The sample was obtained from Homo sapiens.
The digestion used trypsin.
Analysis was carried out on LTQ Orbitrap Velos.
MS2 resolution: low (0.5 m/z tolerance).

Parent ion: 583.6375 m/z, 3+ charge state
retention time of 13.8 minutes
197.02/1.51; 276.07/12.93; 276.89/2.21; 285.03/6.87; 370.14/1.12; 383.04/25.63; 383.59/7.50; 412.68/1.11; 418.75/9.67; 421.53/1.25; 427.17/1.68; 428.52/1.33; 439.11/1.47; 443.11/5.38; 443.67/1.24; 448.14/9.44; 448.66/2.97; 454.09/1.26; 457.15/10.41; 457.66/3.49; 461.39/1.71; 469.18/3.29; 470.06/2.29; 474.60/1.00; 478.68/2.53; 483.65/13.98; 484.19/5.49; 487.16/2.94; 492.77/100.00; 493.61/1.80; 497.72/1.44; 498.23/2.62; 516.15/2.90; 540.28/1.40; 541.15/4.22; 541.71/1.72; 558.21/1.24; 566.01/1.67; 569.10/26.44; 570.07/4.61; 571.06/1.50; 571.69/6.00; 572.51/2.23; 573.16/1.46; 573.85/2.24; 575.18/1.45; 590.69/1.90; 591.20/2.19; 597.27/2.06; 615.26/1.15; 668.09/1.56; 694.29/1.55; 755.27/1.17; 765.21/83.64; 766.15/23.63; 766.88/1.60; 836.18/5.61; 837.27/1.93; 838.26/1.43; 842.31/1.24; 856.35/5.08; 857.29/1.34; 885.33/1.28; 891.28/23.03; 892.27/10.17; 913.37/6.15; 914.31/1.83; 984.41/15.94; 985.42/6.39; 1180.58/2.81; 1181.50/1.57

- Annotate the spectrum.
  y_5 = 569.10; y_5^2+ = 285.03; y_7 = 765.21; y_7^2+ = 383.04; y_8 = 836.18; y_8^2+ = 418.75; b_5 = 498.23; b_6 = 597.27; b_9 = 842.31; b_10 = 913.37; b_10^2+ = 457.15; b_11 = 984.41; b_11^2+ = 492.77; b_12^2+ = 541.15; b_13 = 1180.58; b_13^2+ = 591.20; b_10-H2O^2+ = 448.14; b_11-H2O^2+ = 483.65; y_5 M+1 = 570.07; y_7 M+1 = 766.15; y_8 M+1 = 837.27; b_10 M+1 = 914.31; b_11 M+1 = 985.42; b_13 M+1 = 1181.50

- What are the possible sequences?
  1) KVQAAVGTSAAPVPSDNH (confident)

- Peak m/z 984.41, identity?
  Peak m/z 984.41 -> b_11: the first 11 residues (KVQAAVGTSAA), charge 1+.

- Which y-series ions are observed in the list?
  y5, y7 and y8.

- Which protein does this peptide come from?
  Apolipoprotein E (APOE, P02649), residues 300 to 317.

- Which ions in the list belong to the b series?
  b5, b6, b9, b10, b11, b12 and b13.